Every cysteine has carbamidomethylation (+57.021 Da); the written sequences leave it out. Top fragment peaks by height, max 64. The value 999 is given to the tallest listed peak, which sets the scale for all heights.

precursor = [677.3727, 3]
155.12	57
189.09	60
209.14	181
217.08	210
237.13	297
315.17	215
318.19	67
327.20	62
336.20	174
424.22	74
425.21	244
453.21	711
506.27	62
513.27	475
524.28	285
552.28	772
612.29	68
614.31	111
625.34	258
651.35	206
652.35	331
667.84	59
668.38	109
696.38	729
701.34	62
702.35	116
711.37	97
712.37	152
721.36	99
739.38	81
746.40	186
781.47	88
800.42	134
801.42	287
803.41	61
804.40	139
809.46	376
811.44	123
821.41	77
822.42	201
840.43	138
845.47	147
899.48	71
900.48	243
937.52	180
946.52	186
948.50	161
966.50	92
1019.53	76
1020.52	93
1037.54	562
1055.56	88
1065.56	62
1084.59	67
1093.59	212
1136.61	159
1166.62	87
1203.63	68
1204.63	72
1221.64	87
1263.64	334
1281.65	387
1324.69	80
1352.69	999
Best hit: SRPAVNAIQFTVDQTALAK
Certainty: probable, 90%
Other candidates: none found
Mods: none | Molecular formula: C89H148N26O28 | Precursor error: +0.3 ppm | Matched intensity: 22% | Protein's organism: Nematostella vectensis | Measured neutral mass: 2029.096 Da | Residues the ladder does not order: S1-N6, D13-K19
Peak identities:
155.12	57 unassigned
189.09	60 unassigned
209.14	181 unassigned
217.08	210 unassigned
237.13	297 unassigned
315.17	215 unassigned
318.19	67 unassigned
327.20	62 unassigned
336.20	174 unassigned
424.22	74 unassigned
425.21	244 unassigned
453.21	711 unassigned
506.27	62 unassigned
513.27	475 unassigned
524.28	285 unassigned
552.28	772 unassigned
612.29	68 unassigned
614.31	111 unassigned
625.34	258 b_6
651.35	206 unassigned
652.35	331 unassigned
667.84	59 unassigned
668.38	109 a_7
696.38	729 b_7
701.34	62 unassigned
702.35	116 unassigned
711.37	97 unassigned
712.37	152 unassigned
721.36	99 unassigned
739.38	81 unassigned
746.40	186 y_7
781.47	88 a_8
800.42	134 unassigned
801.42	287 unassigned
803.41	61 unassigned
804.40	139 unassigned
809.46	376 b_8
811.44	123 unassigned
821.41	77 unassigned
822.42	201 unassigned
840.43	138 unassigned
845.47	147 y_8
899.48	71 unassigned
900.48	243 unassigned
937.52	180 b_9
946.52	186 y_9
948.50	161 unassigned
966.50	92 unassigned
1019.53	76 unassigned
1020.52	93 unassigned
1037.54	562 unassigned
1055.56	88 unassigned
1065.56	62 unassigned
1084.59	67 b_10
1093.59	212 y_10
1136.61	159 unassigned
1166.62	87 unassigned
1203.63	68 y_11-H2O
1204.63	72 y_11-NH3
1221.64	87 y_11
1263.64	334 unassigned
1281.65	387 unassigned
1324.69	80 unassigned
1352.69	999 unassigned

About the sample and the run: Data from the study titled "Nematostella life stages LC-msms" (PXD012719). Source organism: Nematostella vectensis. enzyme=trypsin. Mass spectrometer: Q Exactive. Processing: isotope clusters collapsed and converted to charge 1; other peaks left as measured.